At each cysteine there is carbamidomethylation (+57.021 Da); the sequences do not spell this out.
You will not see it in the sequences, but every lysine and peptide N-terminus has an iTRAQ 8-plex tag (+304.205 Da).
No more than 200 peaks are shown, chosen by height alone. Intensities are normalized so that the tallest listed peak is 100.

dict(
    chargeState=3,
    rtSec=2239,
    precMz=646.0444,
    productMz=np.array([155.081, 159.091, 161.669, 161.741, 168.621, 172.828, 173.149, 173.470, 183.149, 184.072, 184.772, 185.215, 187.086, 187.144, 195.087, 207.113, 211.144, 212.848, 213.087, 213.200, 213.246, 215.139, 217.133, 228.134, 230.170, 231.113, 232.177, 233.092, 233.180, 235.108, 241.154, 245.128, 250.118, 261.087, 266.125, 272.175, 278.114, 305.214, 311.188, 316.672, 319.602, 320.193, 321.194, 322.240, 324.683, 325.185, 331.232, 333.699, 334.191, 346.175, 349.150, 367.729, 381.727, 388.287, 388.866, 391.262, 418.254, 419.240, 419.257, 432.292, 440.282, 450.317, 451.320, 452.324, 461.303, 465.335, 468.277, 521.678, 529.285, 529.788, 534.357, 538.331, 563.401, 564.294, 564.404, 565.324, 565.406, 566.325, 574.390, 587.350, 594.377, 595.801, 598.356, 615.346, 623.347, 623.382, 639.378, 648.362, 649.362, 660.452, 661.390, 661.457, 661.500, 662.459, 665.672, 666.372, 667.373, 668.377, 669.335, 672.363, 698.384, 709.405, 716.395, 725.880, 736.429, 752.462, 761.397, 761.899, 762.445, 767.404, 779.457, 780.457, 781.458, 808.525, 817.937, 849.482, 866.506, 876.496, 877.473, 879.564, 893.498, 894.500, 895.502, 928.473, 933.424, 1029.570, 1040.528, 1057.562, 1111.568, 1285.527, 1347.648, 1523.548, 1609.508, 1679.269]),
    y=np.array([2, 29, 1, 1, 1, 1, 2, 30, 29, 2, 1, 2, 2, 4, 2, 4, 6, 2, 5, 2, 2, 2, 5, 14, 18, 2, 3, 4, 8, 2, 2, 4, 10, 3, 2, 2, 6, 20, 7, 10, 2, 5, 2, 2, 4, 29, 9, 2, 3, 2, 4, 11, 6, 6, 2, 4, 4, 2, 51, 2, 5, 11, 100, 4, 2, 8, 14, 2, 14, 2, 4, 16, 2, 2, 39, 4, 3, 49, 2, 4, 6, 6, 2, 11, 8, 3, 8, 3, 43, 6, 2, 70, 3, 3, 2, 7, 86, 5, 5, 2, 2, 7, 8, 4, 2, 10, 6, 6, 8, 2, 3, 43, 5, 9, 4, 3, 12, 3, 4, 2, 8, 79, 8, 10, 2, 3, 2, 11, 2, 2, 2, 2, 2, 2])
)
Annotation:
y1: 451.320
b3: 667.373
b5: 894.500
y3: 661.457
b1: 419.257
b2: 566.325
b3-H2O: 649.362
b4: 780.457
y2: 564.404
internal PI-CO: 183.149
tag ion: 305.214
a2: 538.331
internal LN: 228.134
a5: 866.506
b6: 1057.562
a4: 752.462
internal NY-CO: 250.118
y4: 808.525
y3++: 331.232
b4-H2O: 762.445
b5 iso1: 895.502
a3: 639.378
internal PI: 211.144
internal NY: 278.114
b3 iso1: 668.377
b4 iso1: 781.458
y5++: 440.282
internal FP-CO: 217.133
internal YA-CO: 207.113
internal NYA: 349.150
b5-NH3: 877.473
internal TL-CO: 187.144
y1 iso1: 452.324
internal FP: 245.128
a1: 391.262
y3 iso1: 662.459
b5-H2O: 876.496
y2 iso1: 565.406
a6: 1029.570
internal YA: 235.108
b7-NH3: 1111.568
y5: 879.564
internal TL: 215.139
Sequence: NFTLNYAFPIK
Assignment confidence: confident
Also possible: nothing close
PTMs: only the fixed ones | Molecular formula: C79[13C]14H142N20[15N]2O22 | Calculated mass: 1935.1079 Da | Cleavages seen: 10 of 10 | From protein: UBX domain-containing protein 1 (SHP1, P34223) | Organism: Saccharomyces cerevisiae

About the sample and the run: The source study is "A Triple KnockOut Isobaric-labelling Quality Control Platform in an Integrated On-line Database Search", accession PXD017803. Sampled organism(s): Saccharomyces cerevisiae. Cleaved with trypsin. Precursor fragmentation: HCD.